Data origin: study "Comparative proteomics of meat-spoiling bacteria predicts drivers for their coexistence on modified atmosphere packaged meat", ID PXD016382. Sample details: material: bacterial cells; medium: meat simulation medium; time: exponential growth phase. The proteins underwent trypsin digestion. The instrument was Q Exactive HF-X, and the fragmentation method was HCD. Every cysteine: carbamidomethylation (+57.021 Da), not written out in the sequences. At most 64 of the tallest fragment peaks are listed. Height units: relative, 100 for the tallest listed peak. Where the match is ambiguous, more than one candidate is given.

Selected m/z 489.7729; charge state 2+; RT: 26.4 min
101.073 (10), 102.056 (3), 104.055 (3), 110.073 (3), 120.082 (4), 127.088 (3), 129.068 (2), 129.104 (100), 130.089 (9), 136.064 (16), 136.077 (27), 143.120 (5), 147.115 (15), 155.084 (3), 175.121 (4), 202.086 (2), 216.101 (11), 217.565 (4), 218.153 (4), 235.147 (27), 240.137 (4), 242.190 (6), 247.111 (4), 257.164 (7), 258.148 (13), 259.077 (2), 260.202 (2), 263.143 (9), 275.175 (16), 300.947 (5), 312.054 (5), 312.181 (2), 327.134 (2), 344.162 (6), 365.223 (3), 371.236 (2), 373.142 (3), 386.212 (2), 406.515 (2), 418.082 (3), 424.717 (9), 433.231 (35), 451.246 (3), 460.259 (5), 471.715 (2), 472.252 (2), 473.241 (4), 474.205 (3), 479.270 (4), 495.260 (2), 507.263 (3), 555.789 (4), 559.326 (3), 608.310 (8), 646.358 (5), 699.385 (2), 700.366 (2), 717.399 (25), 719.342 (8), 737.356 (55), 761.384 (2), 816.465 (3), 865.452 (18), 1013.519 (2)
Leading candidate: IKEENFAK
Assignment confidence: very high
Elemental formula: C44H71N11O14
Calculated monoisotopic mass: 977.5182 Da
Error: +13.3 ppm
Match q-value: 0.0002
From protein: Prolyl oligopeptidase family serine peptidase (RAK27_17360, A0AAW9K6V8)
Location: 213-220
Protein's organism: Carnobacterium maltaromaticum
Stretches of unproven order: none
Assignments:
y1+: 147.12
y2+: 218.15
y3+: 365.22
y4+: 479.27
y4++: 240.14
y5+: 608.31
y6+: 737.36
y7+: 865.45
y7++: 433.23
b2+: 242.19
b3+: 371.24
y1-H2O+: 129.10
y1-NH3+: 130.09
y6-H2O+: 719.34
y7-NH3++: 424.72
internal EEN: 373.14
imm(E): 102.06
imm(F): 120.08